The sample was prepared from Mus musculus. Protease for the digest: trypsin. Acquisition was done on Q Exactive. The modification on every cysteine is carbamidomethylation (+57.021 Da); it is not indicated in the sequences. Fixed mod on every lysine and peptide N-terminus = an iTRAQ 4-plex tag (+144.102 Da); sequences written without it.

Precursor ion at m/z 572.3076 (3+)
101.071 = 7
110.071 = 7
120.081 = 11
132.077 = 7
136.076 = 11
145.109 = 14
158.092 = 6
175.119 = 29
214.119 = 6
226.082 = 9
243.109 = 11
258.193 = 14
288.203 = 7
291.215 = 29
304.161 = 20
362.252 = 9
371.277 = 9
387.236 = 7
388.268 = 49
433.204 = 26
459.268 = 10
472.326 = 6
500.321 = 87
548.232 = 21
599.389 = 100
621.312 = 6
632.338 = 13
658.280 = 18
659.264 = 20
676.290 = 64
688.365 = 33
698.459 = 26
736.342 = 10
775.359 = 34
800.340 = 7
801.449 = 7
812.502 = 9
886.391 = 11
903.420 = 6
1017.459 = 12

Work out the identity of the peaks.
175.119  y1 +R
304.161  y2 +E
433.204  y3 +E
548.232  y4 +D
676.290  y5 +Q
775.359  y6 +V
903.420  y7 +Q
1017.459  y8 +N
258.193  b1 +I
371.277  b2 +L
500.321  b3 +E
599.389  b4 +V
698.459  b5 +V
812.502  b6 +N
158.092  y1-NH3
658.280  y5-H2O
659.264  y5-NH3
886.391  y7-NH3
472.326  a3
214.119  int VN
243.109  int NQ
101.071  Q immonium
145.109  tag ion

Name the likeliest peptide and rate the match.
ILEVVNQVQDEER
Match probability: 99%
Other contenders: n/a